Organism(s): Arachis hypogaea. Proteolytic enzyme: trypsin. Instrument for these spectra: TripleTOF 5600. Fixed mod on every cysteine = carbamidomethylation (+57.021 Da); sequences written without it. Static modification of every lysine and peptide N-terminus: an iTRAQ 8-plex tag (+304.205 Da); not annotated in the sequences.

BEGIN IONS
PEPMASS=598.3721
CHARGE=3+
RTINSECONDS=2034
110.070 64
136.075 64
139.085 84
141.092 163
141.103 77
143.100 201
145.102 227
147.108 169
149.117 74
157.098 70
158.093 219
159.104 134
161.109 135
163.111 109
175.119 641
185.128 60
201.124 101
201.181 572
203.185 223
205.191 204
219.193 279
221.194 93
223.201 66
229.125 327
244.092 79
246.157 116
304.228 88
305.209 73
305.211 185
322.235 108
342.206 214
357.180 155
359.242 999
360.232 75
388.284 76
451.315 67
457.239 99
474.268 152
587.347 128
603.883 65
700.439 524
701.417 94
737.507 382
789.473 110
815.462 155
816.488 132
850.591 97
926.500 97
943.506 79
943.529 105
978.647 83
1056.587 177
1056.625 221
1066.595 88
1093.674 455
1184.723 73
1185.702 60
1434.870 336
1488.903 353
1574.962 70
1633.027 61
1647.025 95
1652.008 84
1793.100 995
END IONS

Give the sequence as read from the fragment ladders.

Precursor m/z 598.3721 at 3+ works out to 1792.094 Da neutral mass.

From a start of water plus a proton (19.018), the y ions read from the C-terminal end:
y1 175.119: +156.101 = R
y2 246.157: +71.038 = A
y3 359.242: +113.085 = L/I
y4 474.268: +115.026 = D
y5 587.347: +113.079 = L/I
y6 700.439: +113.092 = L/I
y7 815.462: +115.023 = D
y8 943.529: +128.067 = Q
MH+ exceeds the last y ion by 849.57, corresponding to a gap (could be K(+304.21) + L/I, after taking off the terminal +304.21, in either order)

Here is the b series, read from the N-terminus and starting from a proton (1.007):
b1 737.507: +736.500 = K(+304.21) with the terminal +304.21
b2 850.591: +113.084 = L/I
b3 978.647: +128.056 = Q
b4 1093.674: +115.027 = D
b? 1434.870: +341.196 = residues not identified by this step
MH+ - H2O - last b ion: 340.22 = residues not identified by this step

The matched peptide reads KLQDLLDIAR and has a calculated mass of 1792.103 Da. The steps do not tell L from I, so the letters chosen there are not shown by the ladders.

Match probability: 99%
Ions assigned: [(158.093, "y1-NH3"), (175.119, "y1"), (185.128, "int IA"), (229.125, "y2-NH3"), (244.092, "int QD"), (246.157, "y2"), (305.211, "intact tag"), (342.206, "y6-NH3²⁺"), (359.242, "y3"), (457.239, "y4-NH3"), (474.268, "y4"), (587.347, "y5"), (603.883, "b5²⁺"), (700.439, "y6"), (737.507, "b1"), (815.462, "y7"), (850.591, "b2"), (926.500, "y8-NH3"), (943.529, "y8"), (978.647, "b3"), (1056.587, "y9"), (1093.674, "b4"), (1434.870, "b7"), (1793.100, "p")]